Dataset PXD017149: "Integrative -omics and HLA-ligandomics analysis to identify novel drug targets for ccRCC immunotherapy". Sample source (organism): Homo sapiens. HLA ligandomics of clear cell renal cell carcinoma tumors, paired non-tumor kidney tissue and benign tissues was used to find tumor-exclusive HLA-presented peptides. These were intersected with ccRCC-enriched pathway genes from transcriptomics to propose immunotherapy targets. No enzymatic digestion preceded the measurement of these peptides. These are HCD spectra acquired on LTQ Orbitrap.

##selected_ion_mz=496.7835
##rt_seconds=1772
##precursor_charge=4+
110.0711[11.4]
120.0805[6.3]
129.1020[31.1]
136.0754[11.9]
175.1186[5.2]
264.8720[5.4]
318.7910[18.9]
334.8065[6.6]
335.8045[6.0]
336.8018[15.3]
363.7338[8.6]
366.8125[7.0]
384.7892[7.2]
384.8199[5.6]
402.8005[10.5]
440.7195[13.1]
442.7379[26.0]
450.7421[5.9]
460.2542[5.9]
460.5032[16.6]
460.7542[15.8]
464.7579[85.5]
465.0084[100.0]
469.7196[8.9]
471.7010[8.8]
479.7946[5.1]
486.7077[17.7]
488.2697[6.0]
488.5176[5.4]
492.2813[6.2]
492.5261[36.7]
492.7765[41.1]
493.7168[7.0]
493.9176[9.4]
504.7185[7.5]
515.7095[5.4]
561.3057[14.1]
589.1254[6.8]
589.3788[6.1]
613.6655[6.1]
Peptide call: LRYRNWHARSLLDRK
Confidence in the match: 0.60
Other possibilities: none of these (0.40)
Neutral mass: 1983.105 Da
Marked peaks: precursor-NH3^4+ iso1 (492.7765); precursor-NH3^4+ (492.5261); y1-H2O (129.1020); b13^3+ (561.3057); immonium Y (136.0754); immonium H (110.0711); precursor-H2O^4+ (492.2813); y8^2+ (479.7946)